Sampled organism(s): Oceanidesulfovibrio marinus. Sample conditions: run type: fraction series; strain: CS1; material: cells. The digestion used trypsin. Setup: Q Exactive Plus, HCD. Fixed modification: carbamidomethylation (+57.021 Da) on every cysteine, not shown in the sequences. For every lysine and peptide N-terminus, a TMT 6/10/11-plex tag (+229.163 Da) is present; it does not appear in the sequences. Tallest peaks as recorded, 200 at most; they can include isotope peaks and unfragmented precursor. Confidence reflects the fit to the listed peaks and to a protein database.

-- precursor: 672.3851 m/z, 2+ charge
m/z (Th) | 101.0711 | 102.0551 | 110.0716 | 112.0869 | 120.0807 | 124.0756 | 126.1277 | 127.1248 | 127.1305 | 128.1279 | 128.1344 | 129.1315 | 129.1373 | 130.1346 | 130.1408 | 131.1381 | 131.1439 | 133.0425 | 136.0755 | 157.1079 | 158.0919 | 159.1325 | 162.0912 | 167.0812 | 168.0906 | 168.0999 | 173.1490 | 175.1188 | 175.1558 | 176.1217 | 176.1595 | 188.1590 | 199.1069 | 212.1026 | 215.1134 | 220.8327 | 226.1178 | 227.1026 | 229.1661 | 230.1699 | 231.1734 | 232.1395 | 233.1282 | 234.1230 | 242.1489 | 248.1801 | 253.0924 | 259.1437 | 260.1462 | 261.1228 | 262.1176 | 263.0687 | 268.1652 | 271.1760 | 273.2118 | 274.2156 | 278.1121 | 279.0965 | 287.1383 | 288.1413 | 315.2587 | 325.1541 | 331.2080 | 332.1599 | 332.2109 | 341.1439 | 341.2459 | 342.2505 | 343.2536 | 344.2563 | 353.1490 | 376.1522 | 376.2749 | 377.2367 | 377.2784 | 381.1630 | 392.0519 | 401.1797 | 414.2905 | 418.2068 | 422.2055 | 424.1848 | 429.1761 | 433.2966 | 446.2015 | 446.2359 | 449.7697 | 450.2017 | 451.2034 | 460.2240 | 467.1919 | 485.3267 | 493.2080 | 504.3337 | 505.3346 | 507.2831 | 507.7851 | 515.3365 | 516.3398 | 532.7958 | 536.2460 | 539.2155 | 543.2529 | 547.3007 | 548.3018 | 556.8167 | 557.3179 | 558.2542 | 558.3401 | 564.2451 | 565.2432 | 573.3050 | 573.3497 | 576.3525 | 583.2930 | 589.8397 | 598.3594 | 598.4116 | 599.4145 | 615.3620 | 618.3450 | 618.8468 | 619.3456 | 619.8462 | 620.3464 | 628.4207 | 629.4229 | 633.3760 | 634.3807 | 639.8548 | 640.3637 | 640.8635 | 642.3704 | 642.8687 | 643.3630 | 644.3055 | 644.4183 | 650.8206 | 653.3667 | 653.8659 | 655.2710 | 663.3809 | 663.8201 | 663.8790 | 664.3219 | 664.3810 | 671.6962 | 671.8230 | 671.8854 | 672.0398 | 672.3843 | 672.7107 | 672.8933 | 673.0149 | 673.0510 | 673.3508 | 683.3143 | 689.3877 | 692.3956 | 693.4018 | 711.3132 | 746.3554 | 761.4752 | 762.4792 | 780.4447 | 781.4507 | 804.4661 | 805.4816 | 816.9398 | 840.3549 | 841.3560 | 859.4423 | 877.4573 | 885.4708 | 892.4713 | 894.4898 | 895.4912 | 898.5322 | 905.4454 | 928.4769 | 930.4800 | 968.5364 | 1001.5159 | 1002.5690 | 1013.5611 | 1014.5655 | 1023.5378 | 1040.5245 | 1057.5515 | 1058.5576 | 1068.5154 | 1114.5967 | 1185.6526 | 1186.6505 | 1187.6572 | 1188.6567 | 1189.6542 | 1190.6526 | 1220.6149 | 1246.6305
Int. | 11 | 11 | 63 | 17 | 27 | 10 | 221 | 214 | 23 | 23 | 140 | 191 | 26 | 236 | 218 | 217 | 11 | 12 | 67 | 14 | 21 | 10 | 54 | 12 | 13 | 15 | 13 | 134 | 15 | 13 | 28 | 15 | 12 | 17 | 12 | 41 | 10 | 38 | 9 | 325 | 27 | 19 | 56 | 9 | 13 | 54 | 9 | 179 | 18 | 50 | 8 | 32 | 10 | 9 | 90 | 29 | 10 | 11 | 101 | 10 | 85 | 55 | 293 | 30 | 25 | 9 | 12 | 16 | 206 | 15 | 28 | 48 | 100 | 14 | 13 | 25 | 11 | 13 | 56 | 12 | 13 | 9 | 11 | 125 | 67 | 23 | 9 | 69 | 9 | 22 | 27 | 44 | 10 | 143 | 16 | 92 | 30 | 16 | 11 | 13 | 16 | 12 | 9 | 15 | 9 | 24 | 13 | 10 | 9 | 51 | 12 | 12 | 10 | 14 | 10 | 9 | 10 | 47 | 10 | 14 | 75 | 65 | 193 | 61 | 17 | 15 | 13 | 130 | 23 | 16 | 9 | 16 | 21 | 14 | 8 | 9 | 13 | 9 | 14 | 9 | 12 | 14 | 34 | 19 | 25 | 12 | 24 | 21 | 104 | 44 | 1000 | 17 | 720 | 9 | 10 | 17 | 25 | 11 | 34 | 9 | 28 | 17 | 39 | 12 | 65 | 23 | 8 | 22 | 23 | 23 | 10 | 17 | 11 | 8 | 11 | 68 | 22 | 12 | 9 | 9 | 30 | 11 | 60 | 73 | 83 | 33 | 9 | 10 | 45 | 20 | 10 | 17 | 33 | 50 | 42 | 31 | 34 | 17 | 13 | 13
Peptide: LAALYHDVGR
Chance of being right: 99%
Modifications: only the fixed ones
Formula: C58[13C]4H99N16[15N]O16
Theoretical neutral mass: 1342.7560 Da
Precursor mass error: -0.3 ppm
Order not fixed by the main ion series: none
Marked peaks:
110.0716: H immonium
112.0869: R-NH3 immonium
126.1277: reporter ion
127.1248: reporter ion
127.1305: reporter ion
128.1279: reporter ion
128.1344: reporter ion
129.1315: reporter ion
129.1373: reporter ion
130.1346: reporter ion
130.1408: reporter ion
131.1381: reporter ion
131.1439: reporter ion
136.0755: Y immonium
157.1079: y1-H2O
158.0919: y1-NH3
175.1188: y1
176.1217: y1 isotope
215.1134: y2-NH3
230.1699: intact tag
231.1734: intact tag isotope
232.1395: y2
315.2587: a1
331.2080: y3
332.2109: y3 isotope
343.2536: b1
344.2563: b1 isotope
414.2905: b2
446.2359: y4
449.7697: b6++
485.3267: b3
507.2831: b7++
507.7851: b7++ isotope
556.8167: b8++
557.3179: b8++ isotope
583.2930: y5
598.4116: b4
599.4145: b4 isotope
663.3809: precursor-H2O++
663.8790: precursor-H2O++ isotope
664.3810: precursor-H2O++ 2nd isotope
672.3843: precursor++
746.3554: y6
761.4752: b5
762.4792: b5 isotope
859.4423: y7
898.5322: b6
930.4800: y8
1001.5159: y9
1013.5611: b7
1014.5655: b7 isotope